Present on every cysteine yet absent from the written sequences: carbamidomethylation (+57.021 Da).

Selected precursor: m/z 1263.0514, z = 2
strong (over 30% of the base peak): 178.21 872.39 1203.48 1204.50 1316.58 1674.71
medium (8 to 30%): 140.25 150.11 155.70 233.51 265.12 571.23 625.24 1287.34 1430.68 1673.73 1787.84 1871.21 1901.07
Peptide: YTSSNADIDEIISEDSEYNFGR (prob. 60%)
Precursor neutral mass: 2524.088 Da
Labelled peaks: 1203.48 is y10, 1316.58 is y11, 872.39 is y7, 1673.73 is y14, 265.12 is b2

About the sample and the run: The study covers Spodoptera frugiperda and Trichoplusia ni. The sample: strain: High Five; material: cells; extract: tryptic peptides, high pH reversed-phase prefractionated; method: MaxQuant Andromeda peak list, HCD FTMS. Enzyme used for proteolysis: trypsin. Charge deconvolution was applied to those fragments whose charge was readable.